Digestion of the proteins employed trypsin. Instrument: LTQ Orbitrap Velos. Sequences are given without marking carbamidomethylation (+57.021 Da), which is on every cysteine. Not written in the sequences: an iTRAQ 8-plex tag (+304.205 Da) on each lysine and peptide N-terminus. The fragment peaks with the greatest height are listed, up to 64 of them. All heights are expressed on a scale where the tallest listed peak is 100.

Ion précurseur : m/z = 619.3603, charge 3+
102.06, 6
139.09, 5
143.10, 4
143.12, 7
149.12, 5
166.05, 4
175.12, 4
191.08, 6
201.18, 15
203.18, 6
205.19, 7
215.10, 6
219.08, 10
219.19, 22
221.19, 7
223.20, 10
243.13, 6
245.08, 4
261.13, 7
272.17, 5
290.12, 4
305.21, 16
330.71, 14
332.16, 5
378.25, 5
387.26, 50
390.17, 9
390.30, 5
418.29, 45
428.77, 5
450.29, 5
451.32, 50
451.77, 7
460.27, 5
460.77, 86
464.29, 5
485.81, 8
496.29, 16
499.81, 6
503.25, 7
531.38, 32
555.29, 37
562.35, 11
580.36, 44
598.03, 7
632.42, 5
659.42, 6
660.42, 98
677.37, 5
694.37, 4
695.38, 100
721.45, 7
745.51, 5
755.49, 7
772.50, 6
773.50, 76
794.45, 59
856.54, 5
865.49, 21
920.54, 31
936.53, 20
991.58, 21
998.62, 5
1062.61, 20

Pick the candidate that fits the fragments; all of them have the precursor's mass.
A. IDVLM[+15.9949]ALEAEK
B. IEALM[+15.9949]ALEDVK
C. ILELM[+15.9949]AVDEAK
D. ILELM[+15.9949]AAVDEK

Which one? D, ILELM[+15.9949]AAVDEK. Counting the matched b and y ions gives 3 for A, 4 for B, 9 for C and 13 for D.

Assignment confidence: 99%
Assignments:
m/z 102.06: immonium E
m/z 191.08: internal M[+15.9949]A-CO
m/z 215.10: internal VD
m/z 219.08: internal M[+15.9949]A
m/z 243.13: internal LE
m/z 261.13: internal LM[+15.9949]
m/z 290.12: internal M[+15.9949]AA
m/z 332.16: internal LM[+15.9949]A
m/z 390.17: internal ELM[+15.9949]
m/z 390.30: a1
m/z 418.29: b1
m/z 451.32: y1
m/z 503.25: internal LELM[+15.9949]
m/z 531.38: b2
m/z 562.35: y2-H2O
m/z 580.36: y2
m/z 598.03: prec-CH4SO+++
m/z 632.42: a3
m/z 660.42: b3
m/z 677.37: y3-H2O
m/z 695.38: y3
m/z 745.51: a4
m/z 755.49: b4-H2O
m/z 773.50: b4
m/z 794.45: y4
m/z 856.54: b5-CH4SO
m/z 865.49: y5
m/z 920.54: b5
m/z 936.53: y6
m/z 991.58: b6
m/z 1062.61: b7